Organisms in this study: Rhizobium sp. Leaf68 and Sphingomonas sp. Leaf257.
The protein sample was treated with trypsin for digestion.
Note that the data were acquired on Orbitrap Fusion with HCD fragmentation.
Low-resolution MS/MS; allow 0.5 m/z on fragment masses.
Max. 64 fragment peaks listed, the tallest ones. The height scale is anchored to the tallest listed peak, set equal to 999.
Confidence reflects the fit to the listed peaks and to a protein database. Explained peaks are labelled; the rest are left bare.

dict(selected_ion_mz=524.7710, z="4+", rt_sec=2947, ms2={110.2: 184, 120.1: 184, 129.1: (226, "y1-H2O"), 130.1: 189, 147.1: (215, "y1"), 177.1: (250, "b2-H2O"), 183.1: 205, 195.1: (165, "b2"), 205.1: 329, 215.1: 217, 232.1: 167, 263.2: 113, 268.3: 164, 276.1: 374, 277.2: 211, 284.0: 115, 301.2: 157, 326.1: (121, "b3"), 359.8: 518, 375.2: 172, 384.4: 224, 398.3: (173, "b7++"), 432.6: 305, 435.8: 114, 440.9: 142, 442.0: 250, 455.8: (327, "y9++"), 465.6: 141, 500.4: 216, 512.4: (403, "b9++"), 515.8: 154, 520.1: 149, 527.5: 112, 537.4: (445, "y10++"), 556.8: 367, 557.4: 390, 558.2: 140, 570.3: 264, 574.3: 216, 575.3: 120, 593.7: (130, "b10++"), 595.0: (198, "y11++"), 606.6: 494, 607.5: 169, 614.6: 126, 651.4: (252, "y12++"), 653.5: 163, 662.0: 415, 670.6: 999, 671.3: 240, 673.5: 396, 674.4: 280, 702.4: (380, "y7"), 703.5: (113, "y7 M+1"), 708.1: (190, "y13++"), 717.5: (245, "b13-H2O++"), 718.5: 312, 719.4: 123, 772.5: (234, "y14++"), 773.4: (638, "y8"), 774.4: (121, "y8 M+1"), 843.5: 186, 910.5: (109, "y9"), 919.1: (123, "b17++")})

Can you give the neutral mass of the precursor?
Applying (m/z − 1.00728) × 4 yields 2095.055 Da.

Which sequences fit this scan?
HGMKVELIDYHAGEQAGIK
Certainty: confident, 99%

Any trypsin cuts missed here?
It contains 1, located after K4.

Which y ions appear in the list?
y1, y7, y8, y9, y10, y11, y12, y13 and y14.

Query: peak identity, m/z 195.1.
m/z 195.1 is due to b2, that is, the first 2 residues (HG), charge 1+.

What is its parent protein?
Peptide chain release factor 2 (prfB, A0A7Y7URR1, Sphingomonas sanguinis), residues 157 to 175.